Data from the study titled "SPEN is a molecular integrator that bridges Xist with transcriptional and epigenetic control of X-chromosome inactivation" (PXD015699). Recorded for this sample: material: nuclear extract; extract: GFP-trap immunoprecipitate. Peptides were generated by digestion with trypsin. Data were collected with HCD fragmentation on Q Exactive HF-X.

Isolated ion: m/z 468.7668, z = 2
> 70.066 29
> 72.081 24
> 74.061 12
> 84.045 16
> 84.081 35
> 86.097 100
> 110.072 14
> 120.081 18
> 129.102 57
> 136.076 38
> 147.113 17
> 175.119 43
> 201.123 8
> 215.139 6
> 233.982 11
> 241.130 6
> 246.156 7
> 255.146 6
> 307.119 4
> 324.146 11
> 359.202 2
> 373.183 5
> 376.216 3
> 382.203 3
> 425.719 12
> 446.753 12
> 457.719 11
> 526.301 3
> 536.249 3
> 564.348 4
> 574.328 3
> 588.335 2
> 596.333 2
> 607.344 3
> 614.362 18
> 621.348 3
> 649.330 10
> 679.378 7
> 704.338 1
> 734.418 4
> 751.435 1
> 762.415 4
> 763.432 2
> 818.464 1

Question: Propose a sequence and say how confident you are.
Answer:
#1 TRDYLIR - 99%

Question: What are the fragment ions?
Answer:
imm. L/I 86.097
y1 175.119
imm. Y 136.076
a1 74.061
b5 649.330
y5 679.378
b2-NH3 241.130
b3 373.183
y4 564.348
a6 734.418
b6 762.415
b4 536.249

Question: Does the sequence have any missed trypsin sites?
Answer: n = 1; after R2.

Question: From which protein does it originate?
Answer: E3 SUMO-protein ligase RanBP2 (Ranbp2, Q9ERU9), residues 714 to 720.

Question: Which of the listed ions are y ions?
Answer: y1, y4 and y5.